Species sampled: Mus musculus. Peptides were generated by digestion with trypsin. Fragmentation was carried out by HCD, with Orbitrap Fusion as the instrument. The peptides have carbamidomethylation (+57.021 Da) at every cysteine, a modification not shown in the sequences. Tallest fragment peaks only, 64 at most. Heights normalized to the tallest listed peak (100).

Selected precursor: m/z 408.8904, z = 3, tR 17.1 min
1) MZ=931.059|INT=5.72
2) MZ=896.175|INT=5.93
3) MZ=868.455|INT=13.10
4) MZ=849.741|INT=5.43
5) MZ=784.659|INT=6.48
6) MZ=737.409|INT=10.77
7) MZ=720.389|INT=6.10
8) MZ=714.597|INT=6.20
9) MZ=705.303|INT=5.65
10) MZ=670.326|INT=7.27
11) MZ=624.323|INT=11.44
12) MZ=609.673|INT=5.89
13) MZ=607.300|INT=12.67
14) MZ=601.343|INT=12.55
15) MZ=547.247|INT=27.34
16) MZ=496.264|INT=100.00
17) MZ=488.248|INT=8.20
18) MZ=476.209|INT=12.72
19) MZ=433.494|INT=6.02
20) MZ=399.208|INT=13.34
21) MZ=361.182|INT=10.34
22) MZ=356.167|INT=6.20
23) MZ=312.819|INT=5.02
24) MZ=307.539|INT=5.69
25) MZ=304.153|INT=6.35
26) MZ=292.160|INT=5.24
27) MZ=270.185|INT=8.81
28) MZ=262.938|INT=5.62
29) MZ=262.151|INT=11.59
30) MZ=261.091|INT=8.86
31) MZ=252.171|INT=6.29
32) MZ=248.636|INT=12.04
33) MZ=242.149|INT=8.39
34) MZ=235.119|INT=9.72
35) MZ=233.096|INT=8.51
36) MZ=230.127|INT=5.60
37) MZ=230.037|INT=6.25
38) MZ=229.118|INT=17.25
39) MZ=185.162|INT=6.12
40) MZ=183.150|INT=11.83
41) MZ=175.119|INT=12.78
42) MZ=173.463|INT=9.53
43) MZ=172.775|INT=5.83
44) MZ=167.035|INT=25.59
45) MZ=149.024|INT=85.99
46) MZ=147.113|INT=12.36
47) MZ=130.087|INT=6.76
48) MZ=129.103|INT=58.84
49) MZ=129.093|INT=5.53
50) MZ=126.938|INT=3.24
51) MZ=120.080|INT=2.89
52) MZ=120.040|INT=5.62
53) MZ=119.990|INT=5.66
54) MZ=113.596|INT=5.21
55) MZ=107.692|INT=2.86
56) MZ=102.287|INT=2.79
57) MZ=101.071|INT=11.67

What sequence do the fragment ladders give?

Converting the precursor at m/z 408.8904 (3+) to neutral mass gives 1223.649 Da.

y series from the C-terminal end, starting value H2O + H+ (19.018):
y1 175.119: +156.101 = R
y2 262.151: +87.032 = S
y3 399.208: +137.057 = H
y4 496.264: +97.056 = P
y5 624.323: +128.059 = Q
y6 737.409: +113.086 = L/I
y7 868.455: +131.046 = M
Interval from the last y ion to the full peptide (MH+): 356.20 = an unresolved gap

b series, N-terminal residue first, counted from a proton (1.007):
b? 488.248: +487.241 = an unresolved gap
b? 601.343: +113.095 = L/I

Partial sequence: <356.20>MLQPHSR. Any L could be I.

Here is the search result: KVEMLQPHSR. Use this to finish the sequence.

- KVE: calculated 356.206, observed 356.20
Whole peptide: calculated 1223.644 Da, measured 1223.649.

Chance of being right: 0.99
Matched peaks: 101.071 immonium Q | 175.119 y(1) | 248.636 y(4)^2+ | 262.151 y(2) | 304.153 y(5)-NH3^2+ | 399.208 y(3) | 488.248 b(4) | 496.264 y(4) | 601.343 b(5) | 607.300 y(5)-NH3 | 624.323 y(5) | 720.389 y(6)-NH3 | 737.409 y(6) | 868.455 y(7)